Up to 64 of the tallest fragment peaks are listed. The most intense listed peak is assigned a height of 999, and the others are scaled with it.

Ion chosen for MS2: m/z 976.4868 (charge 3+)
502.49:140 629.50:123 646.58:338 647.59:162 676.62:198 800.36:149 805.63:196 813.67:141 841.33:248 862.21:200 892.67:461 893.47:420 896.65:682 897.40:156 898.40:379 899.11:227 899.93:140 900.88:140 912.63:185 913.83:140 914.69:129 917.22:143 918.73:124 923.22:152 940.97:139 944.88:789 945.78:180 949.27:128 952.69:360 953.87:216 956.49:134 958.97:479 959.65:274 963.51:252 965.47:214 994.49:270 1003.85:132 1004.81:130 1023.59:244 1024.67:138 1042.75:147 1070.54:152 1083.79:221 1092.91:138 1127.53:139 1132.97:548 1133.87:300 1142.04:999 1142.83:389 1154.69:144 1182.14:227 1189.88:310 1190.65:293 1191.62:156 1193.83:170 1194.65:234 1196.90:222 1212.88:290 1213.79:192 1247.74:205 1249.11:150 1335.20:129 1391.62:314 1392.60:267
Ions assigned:
502.49,y4
676.62,y6
805.63,y7
952.69,y8
1083.79,y9
1212.88,y10
841.33,y15++
898.40,y16++
1142.04,y20++
646.58,b6
1003.85,b9
1247.74,b11
923.22,b17++
1391.62,b25++
629.50,b6-NH3
1132.97,b10 or y20-H2O++
647.59,b6 iso1
953.87,y8 iso1
Candidates, best first:
#1 TGIFQVPFLEDPNTGVEMFESSEIIK: 0.90
Theoretical neutral mass: 2926.4310 Da; Mass error: +2.6 ppm; Matched intensity: 33%; Backbone bonds with an ion: 11 of 25; Neutral mass: 2926.439 Da; Residues the ladder does not order: T1-V6, P7-L9, P12-V16, E23-I25

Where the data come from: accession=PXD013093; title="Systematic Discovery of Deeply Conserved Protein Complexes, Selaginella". The analysed material came from Selaginella moellendorffii. Sample conditions: run type: fraction series; material: green tissue; extract: native protein extract, size exclusion chromatography; fraction: SEC fraction 20. Enzyme used for proteolysis: trypsin. The instrument in this experiment was Orbitrap Fusion Lumos. Fragments were measured at unit resolution, so match them within 0.5 m/z.